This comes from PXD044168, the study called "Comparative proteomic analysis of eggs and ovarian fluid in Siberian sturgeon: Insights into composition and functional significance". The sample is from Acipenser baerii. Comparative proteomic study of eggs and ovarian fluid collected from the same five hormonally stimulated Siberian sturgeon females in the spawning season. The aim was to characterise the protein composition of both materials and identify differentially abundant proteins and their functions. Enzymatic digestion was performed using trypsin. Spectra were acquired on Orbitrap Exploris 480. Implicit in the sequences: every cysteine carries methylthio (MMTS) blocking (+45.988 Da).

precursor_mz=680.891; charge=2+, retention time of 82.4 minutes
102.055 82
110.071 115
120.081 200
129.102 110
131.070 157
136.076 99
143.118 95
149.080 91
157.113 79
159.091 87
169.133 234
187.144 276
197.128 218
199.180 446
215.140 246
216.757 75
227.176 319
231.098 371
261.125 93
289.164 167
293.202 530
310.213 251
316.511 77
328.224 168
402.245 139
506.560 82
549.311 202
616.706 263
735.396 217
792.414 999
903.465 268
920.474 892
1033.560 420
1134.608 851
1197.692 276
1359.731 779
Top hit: LLTLQGWFINR
Certainty: 99%
Competing matches: none in contention
PTMs: none
Molecular formula: C65H101N17O15
Calculated monoisotopic mass: 1359.7663 Da
Backbone bonds with an ion: 8 of 10
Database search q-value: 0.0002
Precursor neutral mass: 1359.767 Da
Order not fixed by the main ion series: N10-R11
Ion assignments: y(2) = 289.164, y(3) = 402.245, y(4) = 549.311, y(5) = 735.396, y(6) = 792.414, y(7) = 920.474, y(8) = 1033.560, y(9) = 1134.608, b(2) = 227.176, b(3) = 328.224, b(3)-18 = 310.213, a(2) = 199.180, int. LT-28 = 187.144, int. LT-18 = 197.128, int. LT = 215.140, imm F = 120.081, imm W = 159.091